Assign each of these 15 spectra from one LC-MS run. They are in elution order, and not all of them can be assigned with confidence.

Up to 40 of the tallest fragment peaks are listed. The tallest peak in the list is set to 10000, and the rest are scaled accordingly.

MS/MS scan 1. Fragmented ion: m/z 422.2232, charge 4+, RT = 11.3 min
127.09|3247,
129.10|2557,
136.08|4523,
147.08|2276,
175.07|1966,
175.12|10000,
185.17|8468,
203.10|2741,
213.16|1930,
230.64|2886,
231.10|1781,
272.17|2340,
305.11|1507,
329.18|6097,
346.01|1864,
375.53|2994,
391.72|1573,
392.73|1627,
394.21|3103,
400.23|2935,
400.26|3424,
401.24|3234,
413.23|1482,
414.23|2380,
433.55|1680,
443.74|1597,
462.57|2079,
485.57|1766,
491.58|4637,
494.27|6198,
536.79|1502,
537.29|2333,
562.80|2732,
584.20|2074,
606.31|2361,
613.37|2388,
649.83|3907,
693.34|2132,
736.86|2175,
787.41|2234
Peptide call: LVSSSSHTVPTEERR selected as M+1 [confident, 99%]
Species: Candidatus Nitrospira
Fragment annotation: 175.12 is y1 +R; 230.64 is y3++ +ER; 787.41 is y6 +PTE; 394.21 is y6++; 443.74 is y7++ +V; 494.27 is y8++ +T; 562.80 is y9++ +H; 375.53 is y9+++; 606.31 is y10++ +S; 649.83 is y11++ +S; 433.55 is y11+++; 693.34 is y12++ +S; 462.57 is y12+++; 736.86 is y13++ +S; 491.58 is y13+++; 213.16 is b2 +LV; 185.17 is a2; 147.08 is int. SS-CO; 175.07 is int. SS; 203.10 is int. TE-CO; 231.10 is int. TE

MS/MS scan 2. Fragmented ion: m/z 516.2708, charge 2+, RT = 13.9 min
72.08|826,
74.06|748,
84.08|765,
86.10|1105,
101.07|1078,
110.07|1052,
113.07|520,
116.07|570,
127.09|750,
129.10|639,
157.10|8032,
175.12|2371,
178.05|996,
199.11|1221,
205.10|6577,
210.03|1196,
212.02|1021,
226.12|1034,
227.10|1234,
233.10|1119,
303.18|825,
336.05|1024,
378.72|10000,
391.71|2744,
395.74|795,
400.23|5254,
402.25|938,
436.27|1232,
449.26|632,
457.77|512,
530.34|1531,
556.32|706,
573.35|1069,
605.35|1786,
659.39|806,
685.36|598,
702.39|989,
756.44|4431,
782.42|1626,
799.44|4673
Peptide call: TMPEK(carb)VQR [probable, 90%]
Mass error: +4.0 ppm
Species: Candidatus Nitrospira
Fragment annotation: 175.12 is y1 +R; 303.18 is y2 +Q; 402.25 is y3 +V; 573.35 is y4 +K(carb); 702.39 is y5 +E; 799.44 is y6 +P; 400.23 is y6++; 233.10 is b2 +TM; 556.32 is y4-NH3; 685.36 is y5-NH3; 782.42 is y6-NH3; 391.71 is y6-NH3++; 74.06 is a1; 205.10 is a2; 199.11 is int. PE-CO; 227.10 is int. PE; 72.08 is Imm-V; 101.07 is Imm-Q

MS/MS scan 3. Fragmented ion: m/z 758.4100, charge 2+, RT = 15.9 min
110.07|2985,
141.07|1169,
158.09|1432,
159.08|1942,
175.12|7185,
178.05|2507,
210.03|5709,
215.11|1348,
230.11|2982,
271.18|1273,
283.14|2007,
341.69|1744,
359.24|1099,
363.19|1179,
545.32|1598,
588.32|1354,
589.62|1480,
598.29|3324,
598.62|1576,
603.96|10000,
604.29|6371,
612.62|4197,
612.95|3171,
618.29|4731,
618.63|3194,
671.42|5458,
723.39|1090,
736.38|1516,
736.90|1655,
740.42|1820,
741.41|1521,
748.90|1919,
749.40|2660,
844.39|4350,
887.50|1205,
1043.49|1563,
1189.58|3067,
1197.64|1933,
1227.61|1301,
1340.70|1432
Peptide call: SAAAGGGRTDAQIALR selected as M+1 [confident, 99%]
Species: Candidatus Nitrospira
Fragment annotation: 175.12 is y1 +R; 359.24 is y3 +AL; 671.42 is y6 +AQI; 887.50 is y8 +TD; 159.08 is b2 +SA; 230.11 is b3 +A; 844.39 is b10; 1043.49 is b12 +AQ; 1227.61 is b14 +IA; 1340.70 is b15 +L; 158.09 is y1-NH3; 271.18 is y2-NH3; 1197.64 is y12-NH3; 141.07 is b2-H2O; 283.14 is b4-H2O; 748.90 is precursor-H2O++; 749.40 is precursor-H2O++ isotope

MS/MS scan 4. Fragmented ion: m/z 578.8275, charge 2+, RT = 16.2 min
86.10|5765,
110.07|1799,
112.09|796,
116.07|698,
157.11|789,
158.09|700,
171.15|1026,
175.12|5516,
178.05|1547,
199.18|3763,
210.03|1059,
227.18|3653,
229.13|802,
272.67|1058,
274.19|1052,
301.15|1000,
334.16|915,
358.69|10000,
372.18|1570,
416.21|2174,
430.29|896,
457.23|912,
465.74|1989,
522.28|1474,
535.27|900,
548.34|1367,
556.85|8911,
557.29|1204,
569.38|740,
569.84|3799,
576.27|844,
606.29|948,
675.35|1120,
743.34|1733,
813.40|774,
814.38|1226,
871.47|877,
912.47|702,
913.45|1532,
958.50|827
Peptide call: ILVDGN(deam)NRVR [possible, 55%] / ILVDGNN(deam)RVR [unlikely, 35%]
Species: Candidatus Nitrospira
Fragment annotation, assuming the first: 175.12 is y1 +R; 274.19 is y2 +V; 430.29 is y3 +R; 358.69 is y6++ +GN(deam)N; 416.21 is y7++ +D; 465.74 is y8++ +V; 522.28 is y9++ +L; 227.18 is b2 +IL; 157.11 is y1-H2O; 158.09 is y1-NH3; 813.40 is y7-H2O; 814.38 is y7-NH3; 912.47 is y8-H2O; 913.45 is y8-NH3; 457.23 is y8-NH3++; 199.18 is a2; 86.10 is Imm-L/I; 112.09 is Imm-R-NH3

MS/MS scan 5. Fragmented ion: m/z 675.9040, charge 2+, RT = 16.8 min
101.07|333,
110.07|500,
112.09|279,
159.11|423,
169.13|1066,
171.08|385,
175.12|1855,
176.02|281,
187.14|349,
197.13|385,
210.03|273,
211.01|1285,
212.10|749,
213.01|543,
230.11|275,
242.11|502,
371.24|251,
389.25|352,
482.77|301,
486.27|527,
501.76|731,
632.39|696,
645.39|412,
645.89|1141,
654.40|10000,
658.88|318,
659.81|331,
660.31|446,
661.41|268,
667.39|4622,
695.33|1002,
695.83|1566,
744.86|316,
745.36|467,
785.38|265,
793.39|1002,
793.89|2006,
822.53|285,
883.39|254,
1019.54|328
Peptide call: TLRDHK(carb)VAVLR [unlikely, 35%]
Fragment annotation: 175.12 is y1 +R; 371.24 is b3 +TLR; 486.27 is b4 +D; 482.77 is b8++; 197.13 is b2-H2O; 187.14 is a2; 667.39 is precursor-NH3++; 110.07 is Imm-H; 112.09 is Imm-R-NH3

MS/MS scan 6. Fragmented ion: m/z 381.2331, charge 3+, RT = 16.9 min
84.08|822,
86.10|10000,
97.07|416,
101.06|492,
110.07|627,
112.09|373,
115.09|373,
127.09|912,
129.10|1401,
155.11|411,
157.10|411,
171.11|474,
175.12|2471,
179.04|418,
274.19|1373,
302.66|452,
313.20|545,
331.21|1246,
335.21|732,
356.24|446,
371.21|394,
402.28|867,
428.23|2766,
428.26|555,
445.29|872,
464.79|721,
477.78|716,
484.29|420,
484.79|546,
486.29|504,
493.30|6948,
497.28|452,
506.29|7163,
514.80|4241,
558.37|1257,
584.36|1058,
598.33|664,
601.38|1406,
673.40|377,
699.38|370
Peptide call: LGVRDGVK(carb)VR [probable, 90%]
Mass error: +4.1 ppm
Species: Candidatus Nitrospira
Fragment annotation: 175.12 is y1 +R; 274.19 is y2 +V; 445.29 is y3 +K(carb); 601.38 is y5 +GV; 486.29 is y8++ +VRD; 514.80 is y9++ +G; 171.11 is b2 +LG; 598.33 is b6; 428.26 is y3-NH3; 584.36 is y5-NH3; 699.38 is y6-NH3; 477.78 is y8-NH3++; 506.29 is y9-NH3++; 129.10 is int. GV-CO; 157.10 is int. GV; 313.20 is int. GVR; 371.21 is int. VRD; 428.23 is int. GVRD; 86.10 is Imm-L/I; 112.09 is Imm-R-NH3

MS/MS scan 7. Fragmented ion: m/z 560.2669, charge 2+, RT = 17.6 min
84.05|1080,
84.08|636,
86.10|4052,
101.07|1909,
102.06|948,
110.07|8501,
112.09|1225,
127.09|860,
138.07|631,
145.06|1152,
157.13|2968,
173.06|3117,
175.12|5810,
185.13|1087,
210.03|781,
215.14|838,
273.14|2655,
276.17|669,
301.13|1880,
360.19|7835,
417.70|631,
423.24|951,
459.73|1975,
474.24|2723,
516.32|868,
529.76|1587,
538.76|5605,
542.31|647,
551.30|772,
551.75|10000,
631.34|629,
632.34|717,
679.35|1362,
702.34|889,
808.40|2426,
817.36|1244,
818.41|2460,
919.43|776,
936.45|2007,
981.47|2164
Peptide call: (carb)-EIDC(cam)EVRR [probable, 90%]
Mass error: +4.8 ppm
Species: Candidatus Nitrospira
Fragment annotation: 175.12 is y1 +R; 360.19 is y5++; 417.70 is y6++ +D; 474.24 is y7++ +I; 173.06 is b1 +(carb)-E; 542.31 is y4-NH3; 702.34 is y5-NH3; 817.36 is y6-NH3; 145.06 is a1; 551.75 is precursor-NH3++; 84.05 is Imm-E-H2O; 86.10 is Imm-L/I; 102.06 is Imm-E; 112.09 is Imm-R-NH3

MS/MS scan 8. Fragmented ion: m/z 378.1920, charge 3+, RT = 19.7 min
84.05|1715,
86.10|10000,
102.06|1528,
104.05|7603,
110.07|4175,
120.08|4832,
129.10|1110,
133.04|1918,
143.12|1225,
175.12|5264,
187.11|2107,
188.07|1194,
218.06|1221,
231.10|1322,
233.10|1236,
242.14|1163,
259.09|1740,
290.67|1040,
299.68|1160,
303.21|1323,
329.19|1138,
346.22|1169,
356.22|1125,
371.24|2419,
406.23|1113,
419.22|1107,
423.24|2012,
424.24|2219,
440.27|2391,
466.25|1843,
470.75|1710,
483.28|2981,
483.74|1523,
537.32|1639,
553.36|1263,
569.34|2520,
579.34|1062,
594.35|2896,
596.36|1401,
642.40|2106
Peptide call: MEEFLHK(carb)R [probable, 90%]
Mass error: +4.1 ppm
Species: Candidatus Nitrospira
Fragment annotation: 175.12 is y1 +R; 346.22 is y2 +K(carb); 483.28 is y3 +H; 242.14 is y3++; 596.36 is y4 +L; 329.19 is y2-NH3; 466.25 is y3-NH3; 579.34 is y4-NH3; 233.10 is a2; 231.10 is int. EE-CO; 259.09 is int. EE; 84.05 is Imm-E-H2O; 86.10 is Imm-L/I; 102.06 is Imm-E; 104.05 is Imm-M; 110.07 is Imm-H; 120.08 is Imm-F

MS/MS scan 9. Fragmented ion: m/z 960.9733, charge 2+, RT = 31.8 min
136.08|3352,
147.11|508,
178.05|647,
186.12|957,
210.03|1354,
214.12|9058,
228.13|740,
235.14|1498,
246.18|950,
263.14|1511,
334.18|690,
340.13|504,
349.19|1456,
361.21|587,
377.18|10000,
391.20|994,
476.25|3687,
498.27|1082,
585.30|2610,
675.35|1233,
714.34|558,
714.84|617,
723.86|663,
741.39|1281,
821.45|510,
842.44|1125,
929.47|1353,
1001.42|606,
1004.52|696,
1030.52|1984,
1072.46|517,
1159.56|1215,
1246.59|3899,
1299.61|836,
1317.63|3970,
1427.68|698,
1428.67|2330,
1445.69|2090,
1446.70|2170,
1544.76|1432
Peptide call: (carb)-AVYVQASETSTGVSHDVK [probable, 90%]
Mass error: +5.0 ppm
Species: Candidatus Nitrospira
Fragment annotation: 147.11 is y1 +K; 246.18 is y2 +V; 361.21 is y3 +D; 498.27 is y4 +H; 585.30 is y5 +S; 741.39 is y7 +GV; 842.44 is y8 +T; 929.47 is y9 +S; 1030.52 is y10 +T; 1159.56 is y11 +E; 1246.59 is y12 +S; 1317.63 is y13 +A; 1445.69 is y14 +Q; 1544.76 is y15 +V; 214.12 is b2 +(carb)-AV; 377.18 is b3 +Y; 476.25 is b4 +V; 675.35 is b6 +QA; 1427.68 is y14-H2O; 1428.67 is y14-NH3; 714.34 is y14-H2O++; 714.84 is y14-NH3++; 186.12 is a2; 349.19 is a3; 228.13 is int. VQ; 235.14 is int. VY-CO; 263.14 is int. VY; 340.13 is int. SHD; 391.20 is int. YVQ; 136.08 is Imm-Y; 1446.70 is y14 isotope

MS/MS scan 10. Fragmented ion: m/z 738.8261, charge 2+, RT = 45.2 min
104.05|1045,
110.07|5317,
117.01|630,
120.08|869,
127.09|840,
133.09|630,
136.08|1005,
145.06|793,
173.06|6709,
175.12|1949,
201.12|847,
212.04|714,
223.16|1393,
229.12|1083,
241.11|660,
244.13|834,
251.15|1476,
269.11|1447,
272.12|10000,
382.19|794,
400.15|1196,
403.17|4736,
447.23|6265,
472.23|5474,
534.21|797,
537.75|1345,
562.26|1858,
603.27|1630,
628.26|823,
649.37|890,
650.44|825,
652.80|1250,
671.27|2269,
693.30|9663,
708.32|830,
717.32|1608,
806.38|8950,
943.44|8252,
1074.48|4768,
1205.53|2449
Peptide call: (carb)-EVMMHIMDSNAR [probable, 90%]
Mass error: +3.9 ppm
Species: Candidatus Nitrospira
Fragment annotation: 175.12 is y1 +R; 447.23 is y4 +SNA; 562.26 is y5 +D; 693.30 is y6 +M; 806.38 is y7 +I; 943.44 is y8 +H; 472.23 is y8++; 1074.48 is y9 +M; 537.75 is y9++; 1205.53 is y10 +M; 603.27 is y10++; 652.80 is y11++ +V; 173.06 is b1 +(carb)-E; 272.12 is b2 +V; 403.17 is b3 +M; 534.21 is b4 +M; 671.27 is b5 +H; 145.06 is a1; 244.13 is a2; 223.16 is int. HI-CO; 241.11 is int. MH-CO; 251.15 is int. HI; 269.11 is int. MH; 382.19 is int. MHI; 400.15 is int. MMH; 104.05 is Imm-M; 110.07 is Imm-H

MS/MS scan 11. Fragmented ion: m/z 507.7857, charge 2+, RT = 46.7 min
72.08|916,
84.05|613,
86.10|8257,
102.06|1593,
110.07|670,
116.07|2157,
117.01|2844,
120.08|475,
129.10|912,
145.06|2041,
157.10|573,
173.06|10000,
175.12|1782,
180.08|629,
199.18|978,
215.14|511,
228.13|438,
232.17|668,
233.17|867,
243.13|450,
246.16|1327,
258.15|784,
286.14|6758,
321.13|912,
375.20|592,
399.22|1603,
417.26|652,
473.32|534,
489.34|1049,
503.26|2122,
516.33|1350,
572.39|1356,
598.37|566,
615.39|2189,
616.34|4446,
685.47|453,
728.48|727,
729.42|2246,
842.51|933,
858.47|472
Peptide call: (carb)-ELLLQEAR [probable, 90%]
Mass error: +6.2 ppm
Species: Candidatus Nitrospira
Fragment annotation: 175.12 is y1 +R; 246.16 is y2 +A; 375.20 is y3 +E; 503.26 is y4 +Q; 616.34 is y5 +L; 729.42 is y6 +L; 842.51 is y7 +L; 173.06 is b1 +(carb)-E; 286.14 is b2 +L; 399.22 is b3 +L; 145.06 is a1; 258.15 is a2; 84.05 is Imm-E-H2O; 86.10 is Imm-L/I; 102.06 is Imm-E

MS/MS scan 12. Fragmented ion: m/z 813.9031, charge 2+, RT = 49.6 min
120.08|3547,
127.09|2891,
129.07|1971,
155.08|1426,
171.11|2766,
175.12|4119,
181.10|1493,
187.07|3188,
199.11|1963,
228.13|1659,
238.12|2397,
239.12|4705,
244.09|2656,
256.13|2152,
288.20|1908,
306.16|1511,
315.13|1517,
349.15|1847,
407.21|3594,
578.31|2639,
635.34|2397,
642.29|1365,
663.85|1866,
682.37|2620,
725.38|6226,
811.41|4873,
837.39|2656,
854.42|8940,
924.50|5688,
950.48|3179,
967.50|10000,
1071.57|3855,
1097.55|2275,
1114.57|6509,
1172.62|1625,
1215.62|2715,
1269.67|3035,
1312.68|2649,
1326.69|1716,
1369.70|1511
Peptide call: AGEGPTFLEFK(carb)TMR [probable, 90%]
Mass error: +2.7 ppm
Species: Candidatus Nitrospira
Fragment annotation: 175.12 is y1 +R; 306.16 is y2 +M; 407.21 is y3 +T; 578.31 is y4 +K(carb); 725.38 is y5 +F; 854.42 is y6 +E; 967.50 is y7 +L; 1114.57 is y8 +F; 1215.62 is y9 +T; 1312.68 is y10 +P; 1369.70 is y11 +G; 129.07 is b2 +AG; 315.13 is b4 +EG; 837.39 is y6-NH3; 950.48 is y7-NH3; 1097.55 is y8-NH3; 642.29 is b7-H2O; 127.09 is int. GP-CO; 155.08 is int. GP; 171.11 is int. PT-CO; 181.10 is int. PT-H2O; 187.07 is int. GE; 199.11 is int. PT; 238.12 is int. GPT-H2O; 244.09 is int. GEG; 256.13 is int. GPT; 120.08 is Imm-F

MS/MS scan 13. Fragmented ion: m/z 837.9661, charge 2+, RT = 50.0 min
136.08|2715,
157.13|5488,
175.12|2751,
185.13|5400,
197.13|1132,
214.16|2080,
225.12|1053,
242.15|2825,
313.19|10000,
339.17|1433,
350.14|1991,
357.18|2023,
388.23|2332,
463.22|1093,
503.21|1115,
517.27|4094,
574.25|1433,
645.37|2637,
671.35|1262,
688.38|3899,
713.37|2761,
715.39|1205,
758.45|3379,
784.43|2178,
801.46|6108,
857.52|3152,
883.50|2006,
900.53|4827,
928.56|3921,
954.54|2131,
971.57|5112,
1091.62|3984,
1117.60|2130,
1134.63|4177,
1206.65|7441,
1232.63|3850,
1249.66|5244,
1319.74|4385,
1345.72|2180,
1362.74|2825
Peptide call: ALQIDYAVLK(carb)ENVR [probable, 90%]
Mass error: +4.5 ppm
Species: Candidatus Nitrospira
Fragment annotation: 175.12 is y1 +R; 388.23 is y3 +NV; 517.27 is y4 +E; 688.38 is y5 +K(carb); 801.46 is y6 +L; 900.53 is y7 +V; 971.57 is y8 +A; 1134.63 is y9 +Y; 1249.66 is y10 +D; 1362.74 is y11 +I; 185.13 is b2 +AL; 313.19 is b3 +Q; 671.35 is y5-NH3; 784.43 is y6-NH3; 883.50 is y7-NH3; 954.54 is y8-NH3; 1117.60 is y9-NH3; 1232.63 is y10-NH3; 1345.72 is y11-NH3; 157.13 is a2; 214.16 is int. LQ-CO; 242.15 is int. LQ; 350.14 is int. DYA; 357.18 is int. QID; 463.22 is int. IDYA; 136.08 is Imm-Y

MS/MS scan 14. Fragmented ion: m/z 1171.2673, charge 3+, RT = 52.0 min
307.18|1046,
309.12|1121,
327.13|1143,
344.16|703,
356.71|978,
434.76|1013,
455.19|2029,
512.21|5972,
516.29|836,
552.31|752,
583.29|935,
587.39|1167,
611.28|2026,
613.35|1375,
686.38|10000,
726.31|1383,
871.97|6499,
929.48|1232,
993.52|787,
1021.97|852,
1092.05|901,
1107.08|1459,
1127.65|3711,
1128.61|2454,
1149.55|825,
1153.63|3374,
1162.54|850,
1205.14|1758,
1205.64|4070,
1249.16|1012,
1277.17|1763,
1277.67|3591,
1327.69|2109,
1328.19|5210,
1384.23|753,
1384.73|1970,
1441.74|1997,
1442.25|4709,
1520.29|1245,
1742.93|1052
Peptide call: QSQQGVDITGSPVGGIQN(deam)GNSIPATAYGVVPANRR selected as M+2 [probable, 90%]
Species: Candidatus Nitrospira
Fragment annotation: 613.35 is y5; 307.18 is y5++; 356.71 is y6++ +V; 434.76 is y8++ +GV; 686.38 is y13++; 1742.93 is y17; 871.97 is y17++; 929.48 is y18++ +N(deam); 993.52 is y19++ +Q; 1107.08 is y22++ +GGI; 1205.14 is y24++ +PV; 1277.17 is y26++ +GS; 1327.69 is y27++ +T; 1384.23 is y28++ +I; 1441.74 is y29++ +D; 344.16 is b3 +QSQ; 327.13 is b3-NH3; 455.19 is b4-NH3; 512.21 is b5-NH3; 611.28 is b6-NH3; 726.31 is b7-NH3; 552.31 is int. PVGGIQ; 1205.64 is y24++ isotope; 1277.67 is y26++ isotope; 1328.19 is y27++ isotope; 1384.73 is y28++ isotope; 1442.25 is y29++ isotope

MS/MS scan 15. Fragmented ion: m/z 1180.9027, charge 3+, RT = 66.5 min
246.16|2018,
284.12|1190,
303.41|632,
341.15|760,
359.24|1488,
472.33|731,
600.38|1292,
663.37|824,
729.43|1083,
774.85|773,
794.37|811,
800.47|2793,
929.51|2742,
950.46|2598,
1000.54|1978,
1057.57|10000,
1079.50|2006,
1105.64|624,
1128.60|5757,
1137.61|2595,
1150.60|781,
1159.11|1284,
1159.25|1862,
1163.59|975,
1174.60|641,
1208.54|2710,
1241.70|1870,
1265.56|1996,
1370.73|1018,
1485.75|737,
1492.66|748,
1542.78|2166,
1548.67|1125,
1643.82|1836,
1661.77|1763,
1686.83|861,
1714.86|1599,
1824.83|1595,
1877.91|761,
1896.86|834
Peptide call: DILAEHN(deam)GVEEGPEGLYATGDELAGAEAEQILAR selected as M+2 [probable, 90%]
Species: Candidatus Nitrospira
Fragment annotation: 246.16 is y2 +AR; 359.24 is y3 +L; 472.33 is y4 +I; 600.38 is y5 +Q; 729.43 is y6 +E; 800.47 is y7 +A; 929.51 is y8 +E; 1000.54 is y9 +A; 1057.57 is y10 +G; 1128.60 is y11 +A; 1241.70 is y12 +L; 1370.73 is y13 +E; 1485.75 is y14 +D; 1542.78 is y15 +G; 1643.82 is y16 +T; 1714.86 is y17 +A; 794.37 is b7; 950.46 is b9 +GV; 1079.50 is b10 +E; 1208.54 is b11 +E; 1265.56 is b12 +G; 1548.67 is b15 +PEG; 774.85 is b15++; 1661.77 is b16 +L; 1824.83 is b17 +Y; 284.12 is int. EGP; 341.15 is int. GPEG

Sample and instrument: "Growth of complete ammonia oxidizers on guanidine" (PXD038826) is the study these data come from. The analysed material came from Candidatus Nitrospira inopinata. Cleavage enzyme: trypsin. Instrument used: Q Exactive HF. Fragmentation used: HCD.